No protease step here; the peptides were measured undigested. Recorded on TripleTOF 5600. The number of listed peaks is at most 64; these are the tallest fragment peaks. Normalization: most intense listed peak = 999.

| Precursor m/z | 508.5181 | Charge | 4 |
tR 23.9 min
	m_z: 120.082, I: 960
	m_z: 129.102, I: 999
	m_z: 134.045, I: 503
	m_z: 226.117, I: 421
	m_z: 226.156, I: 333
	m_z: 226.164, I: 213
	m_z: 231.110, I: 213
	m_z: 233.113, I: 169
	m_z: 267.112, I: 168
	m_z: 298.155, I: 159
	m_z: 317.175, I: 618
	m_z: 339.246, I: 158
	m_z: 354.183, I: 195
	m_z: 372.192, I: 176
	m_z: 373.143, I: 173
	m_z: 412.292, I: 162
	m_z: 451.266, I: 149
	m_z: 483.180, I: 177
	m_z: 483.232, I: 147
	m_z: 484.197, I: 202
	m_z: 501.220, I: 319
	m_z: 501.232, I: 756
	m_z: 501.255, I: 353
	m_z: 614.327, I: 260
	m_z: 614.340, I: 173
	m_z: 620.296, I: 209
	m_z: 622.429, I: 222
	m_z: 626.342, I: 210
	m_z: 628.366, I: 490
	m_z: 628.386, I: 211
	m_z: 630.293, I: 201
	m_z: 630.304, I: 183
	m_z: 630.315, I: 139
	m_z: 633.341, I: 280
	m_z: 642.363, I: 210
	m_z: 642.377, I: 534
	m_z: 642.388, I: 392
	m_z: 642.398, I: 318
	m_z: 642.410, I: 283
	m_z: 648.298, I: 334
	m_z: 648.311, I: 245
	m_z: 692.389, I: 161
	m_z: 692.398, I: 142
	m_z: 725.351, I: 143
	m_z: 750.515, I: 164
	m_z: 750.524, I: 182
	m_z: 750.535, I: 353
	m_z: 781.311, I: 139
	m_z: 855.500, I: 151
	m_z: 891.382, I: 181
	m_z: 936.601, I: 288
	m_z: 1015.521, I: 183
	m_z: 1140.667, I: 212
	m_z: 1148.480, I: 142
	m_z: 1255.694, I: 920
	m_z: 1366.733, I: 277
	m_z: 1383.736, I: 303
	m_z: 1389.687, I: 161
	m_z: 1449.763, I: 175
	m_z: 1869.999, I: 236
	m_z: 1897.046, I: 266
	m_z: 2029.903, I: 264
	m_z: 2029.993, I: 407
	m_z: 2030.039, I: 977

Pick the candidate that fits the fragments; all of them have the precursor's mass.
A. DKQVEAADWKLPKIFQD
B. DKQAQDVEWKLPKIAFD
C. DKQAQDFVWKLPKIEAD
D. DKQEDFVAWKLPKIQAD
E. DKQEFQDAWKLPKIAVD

Answer: E

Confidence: 99%
Annotated peaks: y1 (134.045) | y2 (233.113) | y6 (642.377) | y10 (1140.667) | y11 (1255.694) | y11++ (628.366) | y12 (1383.736) | y12++ (692.389) | b3 (372.192) | b4 (501.232) | b5 (648.298) | b7 (891.382) | b9 (1148.480) | b11 (1389.687) | b16+++ (633.341) | y12-NH3 (1366.733) | b2-H2O (226.117) | b3-H2O (354.183) | b4-H2O (483.232) | b4-NH3 (484.197) | b5-H2O (630.293) | a5 (620.296) | int PK (226.156) | int KIAV (412.292) | imm(F) (120.082)